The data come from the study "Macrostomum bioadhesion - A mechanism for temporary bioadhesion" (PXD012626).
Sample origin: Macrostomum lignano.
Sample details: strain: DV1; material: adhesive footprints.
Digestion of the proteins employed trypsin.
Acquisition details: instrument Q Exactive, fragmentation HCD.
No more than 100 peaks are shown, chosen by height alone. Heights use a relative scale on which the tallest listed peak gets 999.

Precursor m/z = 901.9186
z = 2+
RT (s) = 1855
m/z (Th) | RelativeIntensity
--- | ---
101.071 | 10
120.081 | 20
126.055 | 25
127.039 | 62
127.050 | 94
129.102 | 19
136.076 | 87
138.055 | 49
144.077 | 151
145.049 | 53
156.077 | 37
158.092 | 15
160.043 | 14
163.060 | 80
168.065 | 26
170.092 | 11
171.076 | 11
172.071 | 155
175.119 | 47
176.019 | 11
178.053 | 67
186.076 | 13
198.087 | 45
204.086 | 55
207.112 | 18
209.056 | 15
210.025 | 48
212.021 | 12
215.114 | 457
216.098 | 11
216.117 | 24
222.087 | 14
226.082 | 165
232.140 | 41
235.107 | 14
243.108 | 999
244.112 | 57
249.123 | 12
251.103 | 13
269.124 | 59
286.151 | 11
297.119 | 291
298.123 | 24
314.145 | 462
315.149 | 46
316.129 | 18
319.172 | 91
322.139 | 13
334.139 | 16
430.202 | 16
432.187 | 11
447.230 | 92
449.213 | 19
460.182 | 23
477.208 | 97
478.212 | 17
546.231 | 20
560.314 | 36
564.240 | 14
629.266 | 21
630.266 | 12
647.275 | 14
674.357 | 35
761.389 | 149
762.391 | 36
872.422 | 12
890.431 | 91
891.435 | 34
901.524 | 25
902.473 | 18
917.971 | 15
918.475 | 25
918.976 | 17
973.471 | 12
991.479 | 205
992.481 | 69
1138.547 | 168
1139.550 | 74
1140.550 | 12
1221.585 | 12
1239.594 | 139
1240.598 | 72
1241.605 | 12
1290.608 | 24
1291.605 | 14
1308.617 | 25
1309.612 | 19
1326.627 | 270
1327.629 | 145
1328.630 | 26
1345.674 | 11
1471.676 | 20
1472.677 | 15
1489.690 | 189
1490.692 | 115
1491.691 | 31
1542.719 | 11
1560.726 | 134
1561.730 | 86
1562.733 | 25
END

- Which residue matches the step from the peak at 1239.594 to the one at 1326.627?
  Gap 87.033: serine (S), residue mass 87.032.

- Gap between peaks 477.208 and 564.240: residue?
  The gap amounts to 87.032; the matching residue is serine (S) at residue mass 87.032.

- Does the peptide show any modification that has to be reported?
  Yes. To be listed: carbamidomethylation on the N-terminus.

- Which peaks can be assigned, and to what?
  101.071 imm(Q) | 120.081 imm(F) | 136.076 imm(Y) | 144.077 a1 | 158.092 y1-NH3 | 172.071 b1 | 175.119 y1 | 198.087 int(QS-H2O) | 207.112 int(AY-CO) | 215.114 a2 | 216.098 int(QS) | 216.117 a2 13C | 226.082 b2-NH3 | 232.140 y2 | 235.107 int(AY) | 243.108 b2 | 244.112 b2 13C | 249.123 int(TF) | 251.103 int(YS) | 286.151 a3 | 297.119 b3-NH3 | 298.123 b3-NH3 13C | 314.145 b3 | 315.149 b3 13C | 319.172 y3 | 322.139 int(AYS) | 430.202 y4-NH3 | 447.230 y4 | 449.213 a4 | 460.182 b4-NH3 | 477.208 b4 | 478.212 b4 13C | 546.231 b5-H2O | 560.314 y5 | 564.240 b5 | 647.275 b6-H2O | 674.357 y6 | 761.389 y7 | 762.391 y7 13C | 872.422 y8-H2O | 890.431 y8 | 891.435 y8 13C | 973.471 y9-H2O | 991.479 y9 | 992.481 y9 13C | 1138.547 y10 | 1139.550 y10 13C | 1140.550 y10 13C2 | 1221.585 y11-H2O | 1239.594 y11 | 1240.598 y11 13C | 1241.605 y11 13C2 | 1308.617 y12-H2O | 1309.612 y12-H2O 13C | 1326.627 y12 | 1327.629 y12 13C | 1328.630 y12 13C2 | 1471.676 y13-H2O | 1472.677 y13-H2O 13C | 1489.690 y13 | 1490.692 y13 13C | 1491.691 y13 13C2 | 1542.719 y14-H2O | 1560.726 y14 | 1561.730 y14 13C | 1562.733 y14 13C2

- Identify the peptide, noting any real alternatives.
  [+57.0215]-NAAYSTFTESNIQSGR, fairly high

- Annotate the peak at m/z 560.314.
  m/z 560.314, ion y5, the last 5 residues (IQSGR), charge 1+.

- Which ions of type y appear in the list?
  y1, y2, y3, y4, y5, y6, y7, y8, y9, y10, y11, y12, y13 and y14.

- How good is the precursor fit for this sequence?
  Error in ppm: -0.3 (calculated m/z 901.9188).